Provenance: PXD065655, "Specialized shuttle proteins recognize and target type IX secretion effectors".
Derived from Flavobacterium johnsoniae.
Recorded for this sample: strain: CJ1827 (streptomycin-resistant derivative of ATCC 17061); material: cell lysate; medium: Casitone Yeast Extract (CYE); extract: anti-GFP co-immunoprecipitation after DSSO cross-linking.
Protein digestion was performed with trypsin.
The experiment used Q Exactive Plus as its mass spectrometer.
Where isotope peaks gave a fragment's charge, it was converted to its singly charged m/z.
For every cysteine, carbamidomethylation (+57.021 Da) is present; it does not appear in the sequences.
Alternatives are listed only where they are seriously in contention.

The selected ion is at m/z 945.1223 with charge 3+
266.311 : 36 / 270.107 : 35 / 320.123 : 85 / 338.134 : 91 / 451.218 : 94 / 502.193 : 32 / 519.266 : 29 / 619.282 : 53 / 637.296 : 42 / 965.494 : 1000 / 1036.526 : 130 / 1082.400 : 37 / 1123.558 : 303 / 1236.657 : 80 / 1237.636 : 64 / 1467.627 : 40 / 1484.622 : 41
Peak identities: {"y9": 965.494, "y11": 1123.558, "y10": 1036.526, "b4": 451.218, "b3": 338.134, "b3-18": 320.123, "b5-18": 619.282, "b5": 637.296, "b14": 1484.622, "int(PGD)": 270.107}
Interpretation: SSYLWSNGETSNSAIISAPGDYSVTVK
Confidence: 90%
Also possible: n/a
Chemical formula: C124H189N31O45
Bond coverage: 7 of 26
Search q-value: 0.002
Taxon: Flavobacterium johnsoniae
Precursor neutral mass: 2832.345 Da
Termini: one end was not made by the enzyme
Residues the ladder does not order: S1-Y3, S6-A14, P19-K27